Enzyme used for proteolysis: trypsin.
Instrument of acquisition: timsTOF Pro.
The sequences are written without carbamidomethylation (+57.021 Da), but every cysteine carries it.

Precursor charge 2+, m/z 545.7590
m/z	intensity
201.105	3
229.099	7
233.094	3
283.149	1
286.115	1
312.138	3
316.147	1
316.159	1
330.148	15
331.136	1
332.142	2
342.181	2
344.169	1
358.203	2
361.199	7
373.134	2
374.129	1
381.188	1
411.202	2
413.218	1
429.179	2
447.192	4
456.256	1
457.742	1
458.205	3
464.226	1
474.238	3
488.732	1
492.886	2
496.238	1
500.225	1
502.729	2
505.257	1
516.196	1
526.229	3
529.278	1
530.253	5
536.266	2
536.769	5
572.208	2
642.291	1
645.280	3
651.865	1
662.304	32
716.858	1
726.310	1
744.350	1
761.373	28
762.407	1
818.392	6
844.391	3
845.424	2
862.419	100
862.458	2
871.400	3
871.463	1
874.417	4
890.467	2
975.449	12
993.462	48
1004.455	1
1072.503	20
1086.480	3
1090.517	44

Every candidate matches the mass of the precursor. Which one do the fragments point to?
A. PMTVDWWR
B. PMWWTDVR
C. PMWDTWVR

Candidate A. Matched b and y ion counts: 8 for A, 3 for B and 3 for C.

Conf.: 99%
Annotation:
201.105	a2
229.099	b2
233.094	internal MT
312.138	b3-H2O
330.148	b3
344.169	y2-NH3
361.199	y2
381.188	y5++
411.202	b4-H2O
447.192	internal MTVD
526.229	b5-H2O
530.253	y3-NH3
645.280	y4-NH3
662.304	y4
744.350	y5-NH3
761.373	y5
862.419	y6
975.449	y7-H2O
993.462	y7
1090.517	p